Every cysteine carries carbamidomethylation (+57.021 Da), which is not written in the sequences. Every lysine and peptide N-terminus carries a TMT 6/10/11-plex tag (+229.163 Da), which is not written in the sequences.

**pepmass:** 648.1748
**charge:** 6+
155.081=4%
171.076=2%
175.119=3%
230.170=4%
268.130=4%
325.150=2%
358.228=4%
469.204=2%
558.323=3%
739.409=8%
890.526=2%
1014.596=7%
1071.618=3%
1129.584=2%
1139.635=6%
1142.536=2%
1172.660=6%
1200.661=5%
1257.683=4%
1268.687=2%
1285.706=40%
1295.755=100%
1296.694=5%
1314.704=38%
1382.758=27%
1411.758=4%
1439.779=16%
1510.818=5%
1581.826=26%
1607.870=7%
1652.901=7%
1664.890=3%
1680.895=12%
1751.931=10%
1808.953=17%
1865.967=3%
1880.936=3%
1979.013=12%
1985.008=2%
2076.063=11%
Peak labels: 155.08: internal GP, 171.08: internal P(+15.99)G, 175.12: y1, 230.17: intact tag, 268.13: internal GPP(+15.99), 325.15: internal GGPP(+15.99), 358.23: b2, 469.20: internal P(+15.99)GP(+15.99)QG, 558.32: y8++, 1014.60: b6, 1071.62: b7, 1172.66: y9, 1200.66: b8, 1257.68: b9, 1268.69: y10-NH3, 1285.71: y10, 1296.69: b10-H2O, 1314.70: b10, 1382.76: y11, 1411.76: b11, 1439.78: y12, 1510.82: y13, 1581.83: b13, 1607.87: y14, 1652.90: a14, 1664.89: y15, 1680.90: b14, 1751.93: b15, 1808.95: b16, 1865.97: y18, 1979.01: y19, 2076.06: b19
Candidate: GAP(+15.99)GEKGEGGPP(+15.99)GVAGPP(+15.99)GGSGPAGPP(+15.99)GP(+15.99)QGVKGER
Confidence: leaning, 70%

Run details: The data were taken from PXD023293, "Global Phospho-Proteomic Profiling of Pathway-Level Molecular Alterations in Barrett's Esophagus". Sample organism: Homo sapiens. Experimental condition: material: esophageal biopsy; multiplexed: Barrett's esophagus, paired adjacent normal and non-Barrett's control biopsies. The peptides result from digestion with trypsin. Tandem mass spectra were obtained on Q Exactive HF-X. Charge deconvolution was applied to those fragments whose charge was readable.